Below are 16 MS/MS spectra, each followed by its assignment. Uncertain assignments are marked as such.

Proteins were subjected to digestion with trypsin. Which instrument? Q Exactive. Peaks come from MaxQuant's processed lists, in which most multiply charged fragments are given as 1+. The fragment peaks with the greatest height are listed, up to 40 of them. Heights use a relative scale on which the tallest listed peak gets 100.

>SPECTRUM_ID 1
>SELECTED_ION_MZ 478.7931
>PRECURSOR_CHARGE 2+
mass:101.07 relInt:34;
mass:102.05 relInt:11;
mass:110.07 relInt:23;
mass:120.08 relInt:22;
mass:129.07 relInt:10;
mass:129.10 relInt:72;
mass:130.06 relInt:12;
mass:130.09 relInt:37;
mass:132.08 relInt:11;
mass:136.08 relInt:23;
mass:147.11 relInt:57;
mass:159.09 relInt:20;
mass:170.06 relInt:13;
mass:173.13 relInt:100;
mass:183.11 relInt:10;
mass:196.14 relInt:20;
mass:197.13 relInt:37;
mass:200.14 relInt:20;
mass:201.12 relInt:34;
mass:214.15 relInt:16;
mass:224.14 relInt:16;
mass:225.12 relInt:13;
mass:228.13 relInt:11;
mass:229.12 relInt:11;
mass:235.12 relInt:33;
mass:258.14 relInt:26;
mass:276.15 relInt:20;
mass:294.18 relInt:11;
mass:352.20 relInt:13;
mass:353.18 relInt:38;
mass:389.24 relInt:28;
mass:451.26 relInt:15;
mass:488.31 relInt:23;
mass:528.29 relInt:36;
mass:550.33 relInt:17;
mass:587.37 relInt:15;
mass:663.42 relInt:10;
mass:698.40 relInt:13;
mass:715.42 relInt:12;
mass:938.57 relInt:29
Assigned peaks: 147.11 y1+ | 276.15 y2+ | 389.24 y3+ | 129.10 y1-H2O+ | 130.09 y1-NH3+ | 258.14 y2-H2O+ | 550.33 b5-NH3+ | 663.42 b6-NH3+ | 102.05 E immonium
Likeliest peptide: KLDLPIEK isolated at M+1
Confidence: 0.30
Other possibilities: QIIDIVQK (0.15)
Different peptides fit this precursor.

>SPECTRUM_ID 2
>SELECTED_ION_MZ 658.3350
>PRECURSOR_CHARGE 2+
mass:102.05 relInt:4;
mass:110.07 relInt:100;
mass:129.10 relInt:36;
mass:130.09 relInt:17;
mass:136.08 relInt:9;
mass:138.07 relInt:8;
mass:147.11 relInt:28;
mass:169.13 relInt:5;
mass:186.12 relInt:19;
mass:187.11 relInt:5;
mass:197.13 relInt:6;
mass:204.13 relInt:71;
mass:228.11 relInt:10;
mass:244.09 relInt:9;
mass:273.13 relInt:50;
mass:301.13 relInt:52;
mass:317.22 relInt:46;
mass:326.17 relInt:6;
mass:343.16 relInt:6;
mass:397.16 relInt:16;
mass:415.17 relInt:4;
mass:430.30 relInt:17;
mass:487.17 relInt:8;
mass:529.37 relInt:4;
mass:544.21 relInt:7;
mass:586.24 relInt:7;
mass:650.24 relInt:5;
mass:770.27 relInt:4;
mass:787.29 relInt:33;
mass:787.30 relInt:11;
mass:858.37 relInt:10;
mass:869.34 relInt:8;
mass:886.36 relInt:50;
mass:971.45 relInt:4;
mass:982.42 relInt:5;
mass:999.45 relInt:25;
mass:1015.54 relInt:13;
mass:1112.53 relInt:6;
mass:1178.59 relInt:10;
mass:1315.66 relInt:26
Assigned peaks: no assignments
Likeliest peptide: no peptide assigned

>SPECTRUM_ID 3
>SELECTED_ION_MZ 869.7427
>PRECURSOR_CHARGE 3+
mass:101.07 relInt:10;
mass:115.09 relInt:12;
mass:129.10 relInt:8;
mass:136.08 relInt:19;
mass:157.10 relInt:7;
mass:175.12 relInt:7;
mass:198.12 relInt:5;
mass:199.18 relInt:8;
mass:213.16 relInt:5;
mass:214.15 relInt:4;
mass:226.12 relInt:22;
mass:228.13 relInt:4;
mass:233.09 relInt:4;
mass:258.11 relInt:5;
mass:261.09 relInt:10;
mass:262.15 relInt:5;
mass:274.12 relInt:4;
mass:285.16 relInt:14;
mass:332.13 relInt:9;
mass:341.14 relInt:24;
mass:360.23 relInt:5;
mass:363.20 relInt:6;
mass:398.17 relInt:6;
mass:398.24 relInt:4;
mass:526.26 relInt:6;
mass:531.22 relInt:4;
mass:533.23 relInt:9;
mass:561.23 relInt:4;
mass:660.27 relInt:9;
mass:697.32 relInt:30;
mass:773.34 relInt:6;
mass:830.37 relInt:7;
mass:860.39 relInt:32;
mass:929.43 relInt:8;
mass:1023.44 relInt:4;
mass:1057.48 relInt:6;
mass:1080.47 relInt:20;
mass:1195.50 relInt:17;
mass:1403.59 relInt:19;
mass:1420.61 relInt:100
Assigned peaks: 175.12 y1+ | 262.15 y2+ | 363.20 y3+ | 526.26 y4+ | 697.32 y6+ | 860.39 y7+ | 1023.44 y8+ | 1080.47 y9+ | 1195.50 y10+ | 1420.61 y12+ | 1403.59 y12-NH3+ | 129.10 int(GV-CO) | 157.10 int(GV) | 198.12 int(PQ-CO) | 226.12 int(PQ) | 228.13 int(VQ) | 258.11 int(QE) | 285.16 int(GVQ) | 341.14 int(PQD) | 398.17 int(PQDG) | 398.24 int(LGVQ) | 561.23 int(PQDGY) | 101.07 Q immonium | 136.08 Y immonium
Likeliest peptide: FEAAQELGVQIPQDGYYGNYTSR isolated at M+1
Confidence: 0.85
Elemental formula: C116H168N30O39; Bonds covered: 10 of 22

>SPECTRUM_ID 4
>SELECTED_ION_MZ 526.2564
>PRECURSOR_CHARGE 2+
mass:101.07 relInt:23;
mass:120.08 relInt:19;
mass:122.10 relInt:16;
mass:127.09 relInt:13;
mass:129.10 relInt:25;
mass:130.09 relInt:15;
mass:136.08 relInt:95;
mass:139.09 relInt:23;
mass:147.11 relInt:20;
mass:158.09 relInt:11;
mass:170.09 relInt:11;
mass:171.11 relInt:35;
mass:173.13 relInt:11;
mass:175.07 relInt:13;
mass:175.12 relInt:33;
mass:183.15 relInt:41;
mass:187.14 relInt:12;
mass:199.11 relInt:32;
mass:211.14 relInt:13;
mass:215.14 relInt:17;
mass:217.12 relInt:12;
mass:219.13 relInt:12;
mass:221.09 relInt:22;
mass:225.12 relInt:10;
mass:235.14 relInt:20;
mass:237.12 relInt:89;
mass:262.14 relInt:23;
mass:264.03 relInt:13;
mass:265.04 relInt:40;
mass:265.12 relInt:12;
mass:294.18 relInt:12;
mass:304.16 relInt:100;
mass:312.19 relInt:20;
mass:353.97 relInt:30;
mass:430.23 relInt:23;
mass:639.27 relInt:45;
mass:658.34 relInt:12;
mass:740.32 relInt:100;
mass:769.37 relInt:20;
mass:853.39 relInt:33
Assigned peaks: no assignments
Likeliest peptide: unidentified

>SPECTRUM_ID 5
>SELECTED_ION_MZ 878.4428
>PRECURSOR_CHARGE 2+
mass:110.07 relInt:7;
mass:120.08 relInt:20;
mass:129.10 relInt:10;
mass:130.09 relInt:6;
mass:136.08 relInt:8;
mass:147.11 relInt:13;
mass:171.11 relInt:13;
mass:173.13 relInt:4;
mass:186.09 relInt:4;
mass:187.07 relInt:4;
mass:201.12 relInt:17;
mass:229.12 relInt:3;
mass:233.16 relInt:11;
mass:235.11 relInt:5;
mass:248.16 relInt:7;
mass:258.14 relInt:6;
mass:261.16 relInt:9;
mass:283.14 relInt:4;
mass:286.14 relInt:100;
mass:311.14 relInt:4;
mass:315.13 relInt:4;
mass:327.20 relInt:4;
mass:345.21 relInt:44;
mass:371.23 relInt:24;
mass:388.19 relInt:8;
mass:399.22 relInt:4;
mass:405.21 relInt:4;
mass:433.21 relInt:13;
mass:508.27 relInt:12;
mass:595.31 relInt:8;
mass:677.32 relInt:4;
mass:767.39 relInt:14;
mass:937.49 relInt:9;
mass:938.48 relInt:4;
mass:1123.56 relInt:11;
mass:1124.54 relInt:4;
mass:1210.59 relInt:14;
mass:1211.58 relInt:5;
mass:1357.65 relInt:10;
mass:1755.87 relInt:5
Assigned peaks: no assignments
Likeliest peptide: no confident match

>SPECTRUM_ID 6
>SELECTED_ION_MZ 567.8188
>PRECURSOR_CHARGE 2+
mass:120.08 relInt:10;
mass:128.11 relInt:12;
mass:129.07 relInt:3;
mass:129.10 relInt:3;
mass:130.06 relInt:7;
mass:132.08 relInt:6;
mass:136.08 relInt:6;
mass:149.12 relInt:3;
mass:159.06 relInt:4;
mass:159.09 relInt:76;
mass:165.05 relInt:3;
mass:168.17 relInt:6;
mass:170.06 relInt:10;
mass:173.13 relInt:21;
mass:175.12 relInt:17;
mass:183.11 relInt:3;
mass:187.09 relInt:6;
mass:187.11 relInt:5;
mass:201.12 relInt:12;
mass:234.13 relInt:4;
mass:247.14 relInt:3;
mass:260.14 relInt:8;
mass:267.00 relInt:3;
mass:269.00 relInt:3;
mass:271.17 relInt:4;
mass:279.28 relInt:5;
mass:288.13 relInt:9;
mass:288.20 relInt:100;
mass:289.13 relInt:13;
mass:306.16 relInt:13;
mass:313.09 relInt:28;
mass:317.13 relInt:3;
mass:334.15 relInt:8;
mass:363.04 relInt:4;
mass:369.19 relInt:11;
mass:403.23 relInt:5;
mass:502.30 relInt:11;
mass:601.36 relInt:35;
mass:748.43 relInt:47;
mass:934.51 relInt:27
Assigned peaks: 288.20 y2+ | 403.23 y3+ | 502.30 y4+ | 601.36 y5+ | 748.43 y6+ | 934.51 y7+ | 201.12 b2+ | 271.17 y2-NH3+ | 183.11 b2-H2O+ | 369.19 b3-H2O+ | 173.13 a2+ | 247.14 int(FV) | 260.14 int(TW-CO) | 288.13 int(TW) | 306.16 int(WF-CO) | 334.15 int(WF) | 120.08 F immonium | 159.09 W immonium
Likeliest peptide: VTWFVVDVR[+14.0157]
Confidence: 0.30
Other possibilities: VTWFVVD[+14.0157]VR (0.20)
Too few site-determining ions to place the modification firmly.

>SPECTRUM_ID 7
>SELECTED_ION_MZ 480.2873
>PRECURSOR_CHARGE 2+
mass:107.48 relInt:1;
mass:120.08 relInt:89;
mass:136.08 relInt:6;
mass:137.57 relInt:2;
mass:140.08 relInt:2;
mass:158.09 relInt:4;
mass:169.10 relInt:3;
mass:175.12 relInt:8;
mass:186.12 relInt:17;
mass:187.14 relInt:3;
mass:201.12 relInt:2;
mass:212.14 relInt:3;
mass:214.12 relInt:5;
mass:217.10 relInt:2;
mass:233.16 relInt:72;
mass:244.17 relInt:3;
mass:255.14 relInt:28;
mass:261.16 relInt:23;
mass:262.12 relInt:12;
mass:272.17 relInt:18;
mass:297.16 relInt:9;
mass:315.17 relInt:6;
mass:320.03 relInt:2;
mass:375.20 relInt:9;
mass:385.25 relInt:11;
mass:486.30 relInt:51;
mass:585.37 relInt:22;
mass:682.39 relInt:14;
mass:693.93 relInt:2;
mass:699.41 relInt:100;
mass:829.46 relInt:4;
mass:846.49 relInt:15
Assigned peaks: no assignments
Likeliest peptide: not identified

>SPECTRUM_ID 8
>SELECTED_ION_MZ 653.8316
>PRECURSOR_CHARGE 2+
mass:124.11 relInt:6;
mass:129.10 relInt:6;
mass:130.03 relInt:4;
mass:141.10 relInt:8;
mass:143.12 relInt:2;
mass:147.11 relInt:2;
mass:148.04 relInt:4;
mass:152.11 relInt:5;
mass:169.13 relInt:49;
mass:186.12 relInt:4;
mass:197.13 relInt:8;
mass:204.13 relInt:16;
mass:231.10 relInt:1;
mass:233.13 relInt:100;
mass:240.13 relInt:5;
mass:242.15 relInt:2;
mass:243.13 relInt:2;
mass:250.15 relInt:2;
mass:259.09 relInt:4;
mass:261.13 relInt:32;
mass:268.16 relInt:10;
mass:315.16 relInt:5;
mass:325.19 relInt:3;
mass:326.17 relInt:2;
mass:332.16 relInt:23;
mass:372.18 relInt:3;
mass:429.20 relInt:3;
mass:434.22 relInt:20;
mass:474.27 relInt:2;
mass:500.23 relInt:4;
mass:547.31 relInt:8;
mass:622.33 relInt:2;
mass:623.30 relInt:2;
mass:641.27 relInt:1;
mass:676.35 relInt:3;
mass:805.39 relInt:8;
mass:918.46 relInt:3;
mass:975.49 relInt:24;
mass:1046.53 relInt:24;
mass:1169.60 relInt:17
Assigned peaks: no assignments
Likeliest peptide: unidentified

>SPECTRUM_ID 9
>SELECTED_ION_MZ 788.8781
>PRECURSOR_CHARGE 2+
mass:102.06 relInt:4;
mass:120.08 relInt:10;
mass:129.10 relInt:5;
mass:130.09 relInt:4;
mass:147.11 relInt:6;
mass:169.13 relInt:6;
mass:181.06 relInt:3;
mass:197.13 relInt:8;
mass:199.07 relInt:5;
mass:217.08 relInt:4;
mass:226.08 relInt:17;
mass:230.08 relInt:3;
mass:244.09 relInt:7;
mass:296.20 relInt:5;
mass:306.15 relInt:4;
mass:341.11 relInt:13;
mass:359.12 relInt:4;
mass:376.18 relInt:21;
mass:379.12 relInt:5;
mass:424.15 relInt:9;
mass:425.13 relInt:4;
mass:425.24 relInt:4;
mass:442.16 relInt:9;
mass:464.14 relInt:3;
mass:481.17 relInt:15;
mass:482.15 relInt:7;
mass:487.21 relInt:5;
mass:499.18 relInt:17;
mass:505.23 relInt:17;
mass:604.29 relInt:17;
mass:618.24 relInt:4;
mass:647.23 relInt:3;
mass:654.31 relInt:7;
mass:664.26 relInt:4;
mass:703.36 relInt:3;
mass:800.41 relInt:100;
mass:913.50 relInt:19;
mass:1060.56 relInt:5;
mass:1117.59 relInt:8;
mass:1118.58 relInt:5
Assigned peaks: 147.11 y1+ | 376.18 y3+ | 505.23 y4+ | 604.29 y5+ | 703.36 y6+ | 800.41 y7+ | 913.50 y8+ | 1060.56 y9+ | 1117.59 y10+ | 244.09 b2+ | 359.12 b3+ | 664.26 b6+ | 129.10 y1-H2O+ | 130.09 y1-NH3+ | 487.21 y4-H2O+ | 226.08 b2-H2O+ | 341.11 b3-H2O+ | 442.16 b4-H2O+ | 499.18 b5-H2O+ | 647.23 b6-NH3+ | 102.06 a1+ | 169.13 int(PV-CO) | 197.13 int(PV) | 199.07 int(DT-H2O) | 217.08 int(DT) | 230.08 int(ND) | 296.20 int(PVV) | 306.15 int(TGF) | 425.24 int(PVVE) | 654.31 int(PVVEGD[+57.0215]) | 120.08 F immonium
Likeliest peptide: ENDTGFIPVVEGD[+57.0215]K
Confidence: 0.70

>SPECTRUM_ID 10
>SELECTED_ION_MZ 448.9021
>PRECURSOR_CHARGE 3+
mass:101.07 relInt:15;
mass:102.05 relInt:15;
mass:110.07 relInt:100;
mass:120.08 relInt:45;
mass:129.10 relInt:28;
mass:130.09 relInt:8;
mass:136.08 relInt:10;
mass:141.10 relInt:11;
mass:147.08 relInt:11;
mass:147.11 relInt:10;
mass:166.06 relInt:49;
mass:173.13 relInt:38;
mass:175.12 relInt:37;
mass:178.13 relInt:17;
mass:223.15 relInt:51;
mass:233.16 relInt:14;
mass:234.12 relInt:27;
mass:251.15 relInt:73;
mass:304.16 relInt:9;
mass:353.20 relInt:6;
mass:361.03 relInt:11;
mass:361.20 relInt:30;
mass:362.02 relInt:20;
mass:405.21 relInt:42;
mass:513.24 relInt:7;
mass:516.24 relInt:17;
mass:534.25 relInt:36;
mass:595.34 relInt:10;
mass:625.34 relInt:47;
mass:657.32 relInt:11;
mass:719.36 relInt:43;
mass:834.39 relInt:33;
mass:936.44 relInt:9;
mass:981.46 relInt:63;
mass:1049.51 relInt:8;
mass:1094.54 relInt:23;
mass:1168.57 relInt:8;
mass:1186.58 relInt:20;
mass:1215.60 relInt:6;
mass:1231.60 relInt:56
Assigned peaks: 175.12 y1+ | 304.16 y2+ | 405.21 y3+ | 534.25 y4+ | 719.36 y5+ | 834.39 y6+ | 981.46 y7+ | 1094.54 y8+ | 1231.60 y9+ | 251.15 b2+ | 516.24 y4-H2O+ | 223.15 a2+ | 513.24 int(HIFD) | 102.05 E immonium | 110.07 H immonium | 120.08 F immonium
Likeliest peptide: IHIFDK[+57.0215]ETER
Confidence: 0.75

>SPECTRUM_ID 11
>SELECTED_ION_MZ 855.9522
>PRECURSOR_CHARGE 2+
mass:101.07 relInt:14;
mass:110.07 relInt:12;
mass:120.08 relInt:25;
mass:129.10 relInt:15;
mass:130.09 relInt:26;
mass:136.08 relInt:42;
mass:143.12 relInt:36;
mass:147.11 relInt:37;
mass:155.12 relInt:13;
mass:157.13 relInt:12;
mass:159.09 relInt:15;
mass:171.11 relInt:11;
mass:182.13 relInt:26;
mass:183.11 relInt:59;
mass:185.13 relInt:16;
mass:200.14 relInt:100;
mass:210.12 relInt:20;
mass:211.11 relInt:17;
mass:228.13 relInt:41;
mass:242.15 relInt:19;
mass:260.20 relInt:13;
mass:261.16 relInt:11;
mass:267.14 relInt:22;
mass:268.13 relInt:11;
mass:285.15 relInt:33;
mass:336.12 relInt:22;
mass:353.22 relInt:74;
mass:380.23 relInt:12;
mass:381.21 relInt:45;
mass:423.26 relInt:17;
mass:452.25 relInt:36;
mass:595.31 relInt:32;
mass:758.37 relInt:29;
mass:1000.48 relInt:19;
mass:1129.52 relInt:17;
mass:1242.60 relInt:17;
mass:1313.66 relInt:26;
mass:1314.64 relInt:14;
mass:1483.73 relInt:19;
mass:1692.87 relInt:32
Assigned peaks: no assignments
Likeliest peptide: no reliable match

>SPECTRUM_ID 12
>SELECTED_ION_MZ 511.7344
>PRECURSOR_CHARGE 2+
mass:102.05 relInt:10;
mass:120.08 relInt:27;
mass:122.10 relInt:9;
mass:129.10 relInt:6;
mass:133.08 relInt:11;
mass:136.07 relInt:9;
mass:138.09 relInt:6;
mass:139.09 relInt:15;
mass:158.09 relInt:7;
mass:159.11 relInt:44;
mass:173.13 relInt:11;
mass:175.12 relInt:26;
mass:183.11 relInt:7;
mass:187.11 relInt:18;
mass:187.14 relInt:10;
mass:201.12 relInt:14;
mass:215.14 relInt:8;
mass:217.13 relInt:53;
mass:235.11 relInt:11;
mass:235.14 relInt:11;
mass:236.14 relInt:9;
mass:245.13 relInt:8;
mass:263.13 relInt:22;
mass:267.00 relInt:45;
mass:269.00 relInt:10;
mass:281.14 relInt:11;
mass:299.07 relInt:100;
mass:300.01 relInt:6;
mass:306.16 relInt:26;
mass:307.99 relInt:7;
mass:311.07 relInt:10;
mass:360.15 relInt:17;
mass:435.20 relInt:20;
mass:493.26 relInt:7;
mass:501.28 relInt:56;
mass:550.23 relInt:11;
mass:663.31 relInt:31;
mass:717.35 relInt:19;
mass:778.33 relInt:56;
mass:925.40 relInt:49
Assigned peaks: 175.12 y1+ | 306.16 y2+ | 435.20 y3+ | 550.23 y4+ | 663.31 y5+ | 778.33 y6+ | 925.40 y7+ | 245.13 b2+ | 360.15 b3+ | 158.09 y1-NH3+ | 217.13 a2+ | 102.05 E immonium | 120.08 F immonium
Likeliest peptide: PFDIDEMR
Confidence: 0.99
Elemental formula: C44H67N11O15S; Bonds covered: 7 of 7

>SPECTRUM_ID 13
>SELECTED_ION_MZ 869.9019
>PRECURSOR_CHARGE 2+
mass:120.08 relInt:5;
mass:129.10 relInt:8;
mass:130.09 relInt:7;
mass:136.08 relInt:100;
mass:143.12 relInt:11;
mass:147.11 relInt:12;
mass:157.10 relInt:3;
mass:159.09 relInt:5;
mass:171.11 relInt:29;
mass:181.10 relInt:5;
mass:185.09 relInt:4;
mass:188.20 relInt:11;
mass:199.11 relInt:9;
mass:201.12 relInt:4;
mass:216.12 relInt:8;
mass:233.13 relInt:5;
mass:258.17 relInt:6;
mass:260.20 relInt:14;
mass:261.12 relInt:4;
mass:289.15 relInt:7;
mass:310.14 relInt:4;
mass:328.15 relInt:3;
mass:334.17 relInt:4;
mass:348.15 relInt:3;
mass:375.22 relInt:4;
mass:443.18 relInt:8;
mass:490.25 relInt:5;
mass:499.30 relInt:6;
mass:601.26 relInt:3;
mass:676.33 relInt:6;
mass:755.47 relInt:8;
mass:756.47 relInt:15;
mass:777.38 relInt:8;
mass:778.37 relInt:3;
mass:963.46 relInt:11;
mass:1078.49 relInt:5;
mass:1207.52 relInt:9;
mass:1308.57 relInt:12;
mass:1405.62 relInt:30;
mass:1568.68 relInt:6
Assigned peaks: 147.11 y1+ | 260.20 y2+ | 375.22 y3+ | 490.25 y4+ | 676.33 y5+ | 777.38 y6+ | 963.46 y7+ | 1078.49 y8+ | 1207.52 y9+ | 1308.57 y10+ | 1405.62 y11+ | 1568.68 y12+ | 171.11 b2+ | 334.17 b3+ | 129.10 y1-H2O+ | 130.09 y1-NH3+ | 143.12 a2+ | 181.10 int(PT-H2O) | 199.11 int(PT) | 233.13 int(YP-CO) | 261.12 int(YP) | 310.14 int(PTE-H2O) | 328.15 int(PTE) | 443.18 int(PTED) | 136.08 Y immonium | 159.09 W immonium
Likeliest peptide: VAYPTEDWTWDDLK
Confidence: 0.99
Elemental formula: C81H111N17O26; Bonds covered: 12 of 13; Cleavage: one end was not made by the enzyme

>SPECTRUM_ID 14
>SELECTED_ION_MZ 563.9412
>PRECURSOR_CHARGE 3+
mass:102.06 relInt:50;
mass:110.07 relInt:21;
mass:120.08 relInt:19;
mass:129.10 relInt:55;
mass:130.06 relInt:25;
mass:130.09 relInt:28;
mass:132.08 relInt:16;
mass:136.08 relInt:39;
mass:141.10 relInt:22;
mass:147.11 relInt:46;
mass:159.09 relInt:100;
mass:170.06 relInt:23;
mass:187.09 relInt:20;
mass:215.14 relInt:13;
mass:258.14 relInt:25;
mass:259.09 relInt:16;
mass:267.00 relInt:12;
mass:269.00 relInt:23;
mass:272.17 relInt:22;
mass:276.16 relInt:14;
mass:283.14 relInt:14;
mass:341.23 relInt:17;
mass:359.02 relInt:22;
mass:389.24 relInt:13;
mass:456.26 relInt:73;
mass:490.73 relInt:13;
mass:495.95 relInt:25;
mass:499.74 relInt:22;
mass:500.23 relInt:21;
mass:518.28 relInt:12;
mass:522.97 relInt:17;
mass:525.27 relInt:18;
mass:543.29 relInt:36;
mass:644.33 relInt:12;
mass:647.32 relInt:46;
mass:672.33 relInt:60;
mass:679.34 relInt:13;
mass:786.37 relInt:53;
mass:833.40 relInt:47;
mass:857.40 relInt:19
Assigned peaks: no assignments
Likeliest peptide: no confident match

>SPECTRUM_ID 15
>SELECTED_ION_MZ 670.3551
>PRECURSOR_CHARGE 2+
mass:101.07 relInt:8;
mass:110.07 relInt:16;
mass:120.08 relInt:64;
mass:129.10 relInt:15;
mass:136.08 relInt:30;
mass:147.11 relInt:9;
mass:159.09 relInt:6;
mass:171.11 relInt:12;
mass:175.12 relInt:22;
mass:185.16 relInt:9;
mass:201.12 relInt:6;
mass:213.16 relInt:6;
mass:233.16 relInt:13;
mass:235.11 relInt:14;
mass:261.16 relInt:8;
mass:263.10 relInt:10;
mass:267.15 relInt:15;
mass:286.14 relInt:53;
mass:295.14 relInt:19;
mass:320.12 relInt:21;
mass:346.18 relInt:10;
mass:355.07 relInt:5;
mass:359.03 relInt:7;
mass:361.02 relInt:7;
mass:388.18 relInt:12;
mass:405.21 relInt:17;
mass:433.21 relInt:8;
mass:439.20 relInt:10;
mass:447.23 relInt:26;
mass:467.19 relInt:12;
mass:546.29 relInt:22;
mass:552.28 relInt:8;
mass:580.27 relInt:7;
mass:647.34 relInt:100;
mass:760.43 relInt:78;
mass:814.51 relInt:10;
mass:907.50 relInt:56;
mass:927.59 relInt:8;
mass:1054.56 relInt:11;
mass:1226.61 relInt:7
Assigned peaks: no assignments
Likeliest peptide: none found

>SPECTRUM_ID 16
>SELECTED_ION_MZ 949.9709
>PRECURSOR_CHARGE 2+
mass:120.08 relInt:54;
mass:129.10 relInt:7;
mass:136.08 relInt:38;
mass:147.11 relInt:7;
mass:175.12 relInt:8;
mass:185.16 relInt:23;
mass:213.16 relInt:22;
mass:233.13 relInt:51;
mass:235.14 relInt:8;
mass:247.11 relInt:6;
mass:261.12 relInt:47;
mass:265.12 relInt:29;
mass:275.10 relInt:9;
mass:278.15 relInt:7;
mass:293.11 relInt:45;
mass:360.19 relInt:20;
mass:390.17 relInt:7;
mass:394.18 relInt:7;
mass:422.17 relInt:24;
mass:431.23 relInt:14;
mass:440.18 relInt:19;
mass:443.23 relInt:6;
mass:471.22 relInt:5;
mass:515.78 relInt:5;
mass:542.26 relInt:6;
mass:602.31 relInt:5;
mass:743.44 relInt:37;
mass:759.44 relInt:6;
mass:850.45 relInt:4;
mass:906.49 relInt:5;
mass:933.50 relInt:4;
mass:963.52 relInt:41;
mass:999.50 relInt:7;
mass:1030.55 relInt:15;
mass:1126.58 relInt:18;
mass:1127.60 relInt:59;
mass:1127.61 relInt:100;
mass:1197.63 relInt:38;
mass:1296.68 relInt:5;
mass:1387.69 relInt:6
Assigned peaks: 147.11 y1+ | 278.15 y2+ | 759.44 y7+ | 933.50 y9+ | 1030.55 y10+ | 515.78 y10++ | 1127.61 y11+ | 293.11 b2+ | 440.18 b3+ | 129.10 y1-H2O+ | 261.12 y2-NH3+ | 275.10 b2-H2O+ | 422.17 b3-H2O+ | 265.12 a2+ | 542.26 int(PYPPS) | 120.08 F immonium | 136.08 Y immonium
Likeliest peptide: EYFAPYPPSSPSIALMK isolated at M+1
Confidence: 0.99
Elemental formula: C90H132N18O25S; Bonds covered: 8 of 16